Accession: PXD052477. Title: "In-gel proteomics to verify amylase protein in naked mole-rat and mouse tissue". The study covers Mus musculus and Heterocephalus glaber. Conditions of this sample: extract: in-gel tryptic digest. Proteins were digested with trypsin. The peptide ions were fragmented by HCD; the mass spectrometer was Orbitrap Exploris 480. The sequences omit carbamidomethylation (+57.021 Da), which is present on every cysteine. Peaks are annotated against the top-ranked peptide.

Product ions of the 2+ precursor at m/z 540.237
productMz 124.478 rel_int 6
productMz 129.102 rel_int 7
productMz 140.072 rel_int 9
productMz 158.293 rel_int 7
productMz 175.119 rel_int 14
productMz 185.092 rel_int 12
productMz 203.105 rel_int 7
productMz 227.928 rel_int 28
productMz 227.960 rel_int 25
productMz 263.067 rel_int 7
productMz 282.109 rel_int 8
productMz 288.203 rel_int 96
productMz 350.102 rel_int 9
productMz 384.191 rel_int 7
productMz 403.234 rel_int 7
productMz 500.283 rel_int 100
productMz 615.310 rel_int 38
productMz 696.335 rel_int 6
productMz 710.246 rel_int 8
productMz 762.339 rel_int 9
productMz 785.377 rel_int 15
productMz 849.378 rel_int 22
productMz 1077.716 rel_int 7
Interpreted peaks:
m/z 175.119: y1
m/z 203.105: a2
m/z 288.203: y2
m/z 350.102: int SM[+15.9949]D
m/z 403.234: y3
m/z 500.283: y4
m/z 615.310: y5
m/z 762.339: y6
m/z 785.377: y7-64
m/z 849.378: y7
Match: ETSM[+15.9949]DPDLR 99%
Calculated monoisotopic mass: 1078.4601 Da; Explained intensity: 70%; Bonds covered: 7 of 8; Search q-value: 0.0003; Precursor neutral mass: 1078.459 Da